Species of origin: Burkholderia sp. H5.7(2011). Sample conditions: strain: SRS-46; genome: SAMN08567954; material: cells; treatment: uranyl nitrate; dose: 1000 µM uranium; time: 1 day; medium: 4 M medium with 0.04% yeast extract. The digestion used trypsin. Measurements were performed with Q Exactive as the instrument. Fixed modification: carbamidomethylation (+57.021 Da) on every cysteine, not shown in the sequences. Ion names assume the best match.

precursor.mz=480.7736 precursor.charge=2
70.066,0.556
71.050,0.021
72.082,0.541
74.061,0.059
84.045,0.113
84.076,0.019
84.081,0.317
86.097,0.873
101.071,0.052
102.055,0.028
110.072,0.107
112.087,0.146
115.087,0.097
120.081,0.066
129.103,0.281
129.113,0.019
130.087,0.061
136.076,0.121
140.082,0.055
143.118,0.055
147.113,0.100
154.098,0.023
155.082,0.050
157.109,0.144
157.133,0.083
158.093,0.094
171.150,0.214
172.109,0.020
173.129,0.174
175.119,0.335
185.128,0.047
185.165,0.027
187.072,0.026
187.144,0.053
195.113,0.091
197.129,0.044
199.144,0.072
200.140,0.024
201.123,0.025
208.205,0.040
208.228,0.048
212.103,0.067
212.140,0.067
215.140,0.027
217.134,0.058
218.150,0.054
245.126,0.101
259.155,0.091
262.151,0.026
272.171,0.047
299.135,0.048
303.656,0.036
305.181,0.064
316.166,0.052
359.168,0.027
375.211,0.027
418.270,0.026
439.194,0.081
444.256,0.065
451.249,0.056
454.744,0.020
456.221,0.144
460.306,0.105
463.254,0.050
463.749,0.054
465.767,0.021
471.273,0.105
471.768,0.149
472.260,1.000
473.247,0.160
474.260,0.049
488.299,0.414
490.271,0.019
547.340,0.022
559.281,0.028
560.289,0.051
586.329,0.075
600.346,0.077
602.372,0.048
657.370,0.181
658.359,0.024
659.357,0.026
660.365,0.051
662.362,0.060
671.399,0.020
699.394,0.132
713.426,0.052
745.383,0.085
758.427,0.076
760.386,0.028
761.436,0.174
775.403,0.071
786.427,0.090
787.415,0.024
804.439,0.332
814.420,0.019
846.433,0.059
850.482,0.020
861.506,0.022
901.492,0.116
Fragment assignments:
175.12	y1
262.15	y2
473.25	y4
586.33	y5
657.37	y6
804.44	y7
375.21	b3
488.30	b4
699.39	b6
786.43	b7
157.11	y1-H2O
158.09	y1-NH3
245.13	y2-NH3
359.17	y3-NH3
456.22	y4-NH3
787.42	y7-NH3
471.27	b4-NH3
129.11	a1
460.31	a4
671.40	a6
758.43	a7
471.77	parent-H2O++
472.26	parent-NH3++
157.13	internal AL-CO
185.13	internal AL
212.10	internal PN
299.14	internal PNS
70.07	Imm-P
86.10	Imm-L/I
112.09	Imm-R-NH3
120.08	Imm-F
Call: RFALPNSR
ID confidence: 99%
Chemical formula: C42H69N15O11
Share of listed intensity explained: 53%
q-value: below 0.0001